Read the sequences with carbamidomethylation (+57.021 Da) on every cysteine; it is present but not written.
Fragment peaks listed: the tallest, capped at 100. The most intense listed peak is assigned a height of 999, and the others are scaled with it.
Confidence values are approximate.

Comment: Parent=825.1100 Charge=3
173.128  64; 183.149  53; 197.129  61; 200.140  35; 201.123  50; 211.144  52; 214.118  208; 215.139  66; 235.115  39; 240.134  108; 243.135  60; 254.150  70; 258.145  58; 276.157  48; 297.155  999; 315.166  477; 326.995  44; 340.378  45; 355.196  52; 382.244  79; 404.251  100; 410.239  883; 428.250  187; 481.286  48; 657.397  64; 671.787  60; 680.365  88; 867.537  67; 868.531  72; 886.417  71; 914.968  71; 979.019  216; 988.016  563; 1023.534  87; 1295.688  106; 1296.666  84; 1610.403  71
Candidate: (carb)-GLTLAPGLSPARPLFGSDFEKEK, probability 90%
Elemental formula: C112H177N29O34
Error: +2.8 ppm
Matched intensity: 78%
Cleavages seen: 7 of 22
Protein match: Interferon regulatory factor 2-binding protein 1 (IRF2BP1, Q8IU81)
Residues: 178-200
Organism: Homo sapiens
Precursor neutral mass: 2472.308 Da
Residues whose order the peaks leave open: G1-L2, P6-D18, F19-E20, E22-K23
Fragment annotation:
276.157 → y2
404.251 → y3
680.365 → y5
988.016 → y18 2+
1023.534 → y19 2+
214.118 → b2
315.166 → b3
428.250 → b4
258.145 → y2-H2O
979.019 → y18-H2O 2+
297.155 → b3-H2O
410.239 → b4-H2O
173.128 → internal LS-CO
183.149 → internal PL-CO
197.129 → internal LT-H2O
201.123 → internal LS
211.144 → internal PL
215.139 → internal LT
355.196 → internal PGLS

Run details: Organism of origin: Homo sapiens. Conditions of this sample: material: cultured cells; fraction: HILIC fraction 13. Proteins were digested with trypsin. Precursor fragmentation: HCD.